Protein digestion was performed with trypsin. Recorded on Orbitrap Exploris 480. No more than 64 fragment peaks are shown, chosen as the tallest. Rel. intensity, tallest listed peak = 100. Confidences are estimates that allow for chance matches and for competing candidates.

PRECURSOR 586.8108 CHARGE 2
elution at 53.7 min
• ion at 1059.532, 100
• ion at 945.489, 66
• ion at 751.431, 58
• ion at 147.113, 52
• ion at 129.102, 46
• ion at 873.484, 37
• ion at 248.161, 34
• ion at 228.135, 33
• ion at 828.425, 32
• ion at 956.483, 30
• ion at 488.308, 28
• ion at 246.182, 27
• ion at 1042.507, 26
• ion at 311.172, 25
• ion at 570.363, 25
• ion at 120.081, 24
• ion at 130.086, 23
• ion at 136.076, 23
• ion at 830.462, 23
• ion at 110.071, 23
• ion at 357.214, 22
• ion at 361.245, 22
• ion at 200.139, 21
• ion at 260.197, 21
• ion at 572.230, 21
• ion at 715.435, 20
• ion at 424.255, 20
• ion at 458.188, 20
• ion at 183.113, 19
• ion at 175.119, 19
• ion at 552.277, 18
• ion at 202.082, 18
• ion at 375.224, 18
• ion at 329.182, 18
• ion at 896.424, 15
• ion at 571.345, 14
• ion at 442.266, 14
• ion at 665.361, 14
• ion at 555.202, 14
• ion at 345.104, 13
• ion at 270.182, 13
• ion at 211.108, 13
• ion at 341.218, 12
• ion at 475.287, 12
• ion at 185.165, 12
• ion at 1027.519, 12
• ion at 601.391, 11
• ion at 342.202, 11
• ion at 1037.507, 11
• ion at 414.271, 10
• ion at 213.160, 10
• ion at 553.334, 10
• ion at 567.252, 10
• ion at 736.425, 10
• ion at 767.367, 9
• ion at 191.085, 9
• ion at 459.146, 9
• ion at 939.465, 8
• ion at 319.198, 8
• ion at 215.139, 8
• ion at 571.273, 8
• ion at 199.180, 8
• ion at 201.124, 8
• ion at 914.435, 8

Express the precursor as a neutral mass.
Neutral mass = 2 × (m/z − 1.00728) = 1171.607 Da.

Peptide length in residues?
10 residues in total.

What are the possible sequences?
1) INDDNLIEVK (99%)

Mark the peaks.
147.113 y1 +K | 246.182 y2 +V | 375.224 y3 +E | 488.308 y4 +I | 601.391 y5 +L | 715.435 y6 +N | 830.462 y7 +D | 945.489 y8 +D | 1059.532 y9 +N | 228.135 b2 +IN | 458.188 b4 +DD | 572.230 b5 +N | 129.102 y1-H2O | 130.086 y1-NH3 | 357.214 y3-H2O | 1042.507 y9-NH3 | 211.108 b2-NH3 | 555.202 b5-NH3 | 200.139 a2 | 341.218 internal NLI | 342.202 internal IEV | 345.104 internal NDD | 459.146 internal NDDN
Apparently also in the isolation window: SNVHELSFLK (2+), giving 202.082 b2 | 260.197 y2 | 567.252 b5 | 736.425 y6 | 767.367 b7 | 873.484 y7 | 914.435 b8 | 1027.519 b9